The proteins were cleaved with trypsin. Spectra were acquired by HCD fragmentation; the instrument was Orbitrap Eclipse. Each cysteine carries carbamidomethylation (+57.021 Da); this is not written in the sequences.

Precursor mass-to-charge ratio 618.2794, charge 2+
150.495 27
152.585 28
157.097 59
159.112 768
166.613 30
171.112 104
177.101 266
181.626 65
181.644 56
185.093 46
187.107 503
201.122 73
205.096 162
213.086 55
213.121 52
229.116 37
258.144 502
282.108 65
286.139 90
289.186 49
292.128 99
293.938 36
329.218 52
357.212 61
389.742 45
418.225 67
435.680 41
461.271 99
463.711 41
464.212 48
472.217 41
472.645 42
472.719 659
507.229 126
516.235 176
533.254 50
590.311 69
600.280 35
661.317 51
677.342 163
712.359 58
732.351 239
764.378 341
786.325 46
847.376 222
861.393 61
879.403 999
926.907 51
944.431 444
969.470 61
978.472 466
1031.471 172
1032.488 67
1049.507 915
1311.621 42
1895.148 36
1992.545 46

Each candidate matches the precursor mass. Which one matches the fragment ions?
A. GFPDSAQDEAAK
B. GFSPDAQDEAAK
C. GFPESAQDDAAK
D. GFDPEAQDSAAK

Candidate B: GFSPDAQDEAAK. How many b and y ions match? 8 for A, 11 for B, 4 for C and 4 for D.

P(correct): 99%
Labelled peaks: a2 (177.101), y2-NH3 (201.122), b2 (205.096), y3 (289.186), b3 (292.128), y4 (418.225), y9-H2O²⁺ (463.711), y9-H2O²⁺ 13C (464.212), y9²⁺ (472.719), y10-H2O²⁺ (507.229), y10²⁺ (516.235), y5 (533.254), y6 (661.317), y7 (732.351), y8 (847.376), y9 (944.431)